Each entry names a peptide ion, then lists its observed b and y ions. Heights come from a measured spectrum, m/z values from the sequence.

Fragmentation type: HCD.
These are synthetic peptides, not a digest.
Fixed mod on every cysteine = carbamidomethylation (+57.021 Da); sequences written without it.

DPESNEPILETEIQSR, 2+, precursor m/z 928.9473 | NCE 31
    175.119 : 4% y_1
    213.087 : 11% b_2
    262.151 : 5% y_2
    342.130 : 19% b_3
    390.210 : 9% y_3
    429.162 : 8% b_4
    503.294 : 7% y_4
    543.205 : 8% b_5
    593.327 : 5% y_10 2+
    632.336 : 5% y_5
    672.247 : 31% b_6
    733.384 : 18% y_6
    769.300 : 2% b_7
    862.427 : 22% y_7
    882.384 : 1% b_8
    975.511 : 27% y_8
    995.468 : 3% b_9
    1088.595 : 6% y_9
    1185.647 : 100% y_10
    1314.690 : 11% y_11
    1428.733 : 9% y_12
    1515.765 : 7% y_13

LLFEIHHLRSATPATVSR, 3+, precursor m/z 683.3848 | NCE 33
    175.119 : 11% y_1
    227.175 : 16% b_2
    262.151 : 2% y_2
    315.682 : 2% y_6 2+
    374.244 : 3% b_3
    462.267 : 2% y_4
    503.286 : 5% b_4
    523.291 : 5% y_10 2+
    533.304 : 2% y_5
    579.833 : 13% y_11 2+
    580.340 : 5% b_9 2+
    630.357 : 11% y_6
    648.363 : 35% y_12 2+
    716.892 : 49% y_13 2+
    731.405 : 5% y_7
    773.434 : 32% y_14 2+
    837.955 : 36% y_15 2+
    889.474 : 9% y_9
    890.488 : 2% b_7
    911.490 : 100% y_16 2+
    968.032 : 15% y_17 2+

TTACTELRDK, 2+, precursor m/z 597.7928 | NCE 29
    147.113 : 11% y_1
    203.103 : 39% b_2
    262.140 : 6% y_2
    274.140 : 7% b_3
    418.241 : 13% y_3
    434.170 : 6% b_4
    461.227 : 32% y_7 2+
    496.745 : 96% y_8 2+
    524.740 : 2% b_9 2+
    531.325 : 23% y_4
    547.269 : 50% y_9 2+
    660.367 : 22% y_5
    761.415 : 58% y_6
    921.446 : 70% y_7
    933.446 : 5% b_8
    992.483 : 100% y_8
    1048.473 : 10% b_9
    1093.531 : 6% y_9

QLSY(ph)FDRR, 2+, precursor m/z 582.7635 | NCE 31
    175.119 : 46% y_1
    242.150 : 14% b_2
    297.161 : 9% y_4 2+
    329.182 : 4% b_3
    331.220 : 100% y_2
    418.676 : 4% y_5 2+
    446.247 : 4% y_3
    462.192 : 19% y_6 2+
    495.708 : 5% b_7 2+
    518.734 : 19% y_7 2+
    593.315 : 5% y_4
    834.307 : 5% b_6
    836.345 : 9% y_5
    923.377 : 73% y_6
    990.408 : 7% b_7
    1036.461 : 9% y_7

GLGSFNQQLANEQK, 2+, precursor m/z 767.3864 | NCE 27
    147.113 : 23% y_1
    171.113 : 21% b_2
    228.134 : 13% b_3
    275.171 : 32% y_2
    315.166 : 14% b_4
    404.214 : 31% y_3
    462.235 : 8% b_5
    518.257 : 76% y_4
    536.773 : 5% y_9 2+
    576.278 : 8% b_6
    589.294 : 100% y_5
    610.307 : 10% y_10 2+
    653.823 : 8% y_11 2+
    682.334 : 23% y_12 2+
    702.378 : 69% y_6
    704.336 : 12% b_7
    738.876 : 6% y_13 2+
    830.437 : 43% y_7
    832.395 : 10% b_8
    945.479 : 15% b_9
    958.495 : 36% y_8
    1016.516 : 14% b_10
    1072.538 : 70% y_9
    1130.559 : 6% b_11
    1219.607 : 28% y_10
    1259.601 : 7% b_12
    1306.639 : 8% y_11
    1363.660 : 19% y_12
    1387.660 : 5% b_13

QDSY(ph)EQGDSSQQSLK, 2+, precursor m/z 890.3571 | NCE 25
    147.113 : 16% y_1
    244.093 : 12% b_2
    260.197 : 5% y_2
    331.125 : 6% b_3
    347.229 : 30% y_3
    475.287 : 18% y_4
    574.154 : 5% b_4
    603.346 : 16% y_5
    690.378 : 16% y_6
    703.197 : 18% b_5
    768.814 : 14% y_13 2+
    777.410 : 40% y_7
    831.256 : 13% b_6
    892.437 : 24% y_8
    949.458 : 100% y_9
    1003.304 : 6% b_8
    1077.517 : 49% y_10
    1206.560 : 31% y_11
    1449.589 : 6% y_12